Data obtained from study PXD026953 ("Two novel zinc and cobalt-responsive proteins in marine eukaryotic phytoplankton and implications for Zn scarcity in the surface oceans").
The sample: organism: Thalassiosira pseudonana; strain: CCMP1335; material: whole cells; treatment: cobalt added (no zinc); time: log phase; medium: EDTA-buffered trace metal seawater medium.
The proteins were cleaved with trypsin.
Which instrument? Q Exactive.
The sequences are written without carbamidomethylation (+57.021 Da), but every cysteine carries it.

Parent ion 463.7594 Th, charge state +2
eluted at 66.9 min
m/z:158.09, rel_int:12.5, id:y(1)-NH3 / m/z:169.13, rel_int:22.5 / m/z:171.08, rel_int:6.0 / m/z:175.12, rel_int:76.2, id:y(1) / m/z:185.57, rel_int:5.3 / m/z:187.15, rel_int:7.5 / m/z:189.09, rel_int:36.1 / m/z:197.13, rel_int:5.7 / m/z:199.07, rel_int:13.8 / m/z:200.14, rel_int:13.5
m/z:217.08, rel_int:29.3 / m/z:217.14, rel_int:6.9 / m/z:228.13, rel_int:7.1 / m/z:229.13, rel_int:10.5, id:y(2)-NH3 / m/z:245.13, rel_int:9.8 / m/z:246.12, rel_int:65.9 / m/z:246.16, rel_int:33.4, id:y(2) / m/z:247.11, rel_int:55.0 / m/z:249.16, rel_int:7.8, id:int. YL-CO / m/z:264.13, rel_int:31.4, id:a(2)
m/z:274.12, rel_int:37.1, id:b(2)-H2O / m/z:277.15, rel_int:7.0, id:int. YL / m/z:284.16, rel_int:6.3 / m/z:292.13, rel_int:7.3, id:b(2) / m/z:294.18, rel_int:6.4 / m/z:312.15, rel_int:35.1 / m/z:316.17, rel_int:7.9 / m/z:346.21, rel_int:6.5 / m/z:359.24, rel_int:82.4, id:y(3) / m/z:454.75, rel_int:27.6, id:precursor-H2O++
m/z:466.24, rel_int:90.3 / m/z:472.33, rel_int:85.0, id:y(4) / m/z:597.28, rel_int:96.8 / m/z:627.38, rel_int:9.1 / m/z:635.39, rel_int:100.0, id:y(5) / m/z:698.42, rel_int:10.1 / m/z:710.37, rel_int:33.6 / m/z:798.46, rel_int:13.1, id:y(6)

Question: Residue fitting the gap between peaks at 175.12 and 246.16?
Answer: A difference of 71.04 is observed; it matches alanine (A), residue mass 71.04.

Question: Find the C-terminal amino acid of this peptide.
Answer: It is arginine (R).

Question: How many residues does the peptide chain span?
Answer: 7 residues in total.

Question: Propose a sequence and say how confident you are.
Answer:
1. QYYLLAR (0.99)

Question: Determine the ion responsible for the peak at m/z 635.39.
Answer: The signal at m/z 635.39 corresponds to y(5), namely the last 5 residues (YLLAR), charge 1+.

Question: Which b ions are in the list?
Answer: b2.

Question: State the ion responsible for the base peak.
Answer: It is y(5) at m/z 635.39: the last 5 residues (YLLAR), charge 1+.